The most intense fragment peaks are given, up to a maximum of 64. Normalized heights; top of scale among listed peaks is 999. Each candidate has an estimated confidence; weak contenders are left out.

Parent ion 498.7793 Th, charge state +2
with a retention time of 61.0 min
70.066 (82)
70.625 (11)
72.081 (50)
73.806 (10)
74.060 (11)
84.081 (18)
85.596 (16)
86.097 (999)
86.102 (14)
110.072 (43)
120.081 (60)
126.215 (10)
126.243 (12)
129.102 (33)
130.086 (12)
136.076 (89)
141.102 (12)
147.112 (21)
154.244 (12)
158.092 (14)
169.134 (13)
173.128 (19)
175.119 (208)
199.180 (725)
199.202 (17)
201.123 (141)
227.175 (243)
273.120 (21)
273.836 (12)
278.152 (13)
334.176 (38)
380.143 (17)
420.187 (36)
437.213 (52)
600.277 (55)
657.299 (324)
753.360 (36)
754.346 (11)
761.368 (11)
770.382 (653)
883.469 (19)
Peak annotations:
- y1, 175.119
- y3, 437.213
- y4, 600.277
- y5, 657.299
- y6, 770.382
- y7, 883.469
- b2, 227.175
- y1-NH3, 158.092
- y2-NH3, 273.120
- y3-NH3, 420.187
- y6-NH3, 753.360
- a2, 199.180
- int. LGY, 334.176
- Imm-L/I, 86.097
- Imm-F, 120.081
- Imm-Y, 136.076
Proposed sequence: LILGYFDR (99%)
Modified residues: none; Calculated monoisotopic mass: 995.5440 Da; Error: +0.0 ppm; Bond coverage: 6 of 7; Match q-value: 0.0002; Source protein: Endoplasmic reticulum protein 44, isoform A (ERp44, Q95TL8); Taxon: Drosophila melanogaster; Neutral mass: 995.544 Da; Order taken from the database: F6-D7

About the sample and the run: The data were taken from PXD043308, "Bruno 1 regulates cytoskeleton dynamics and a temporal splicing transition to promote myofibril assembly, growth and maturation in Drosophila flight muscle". The sample was sourced from Drosophila melanogaster. Experimental condition: material: flight muscle. Protein cleavage by trypsin. The instrument was Q Exactive HF, and the fragmentation method was HCD.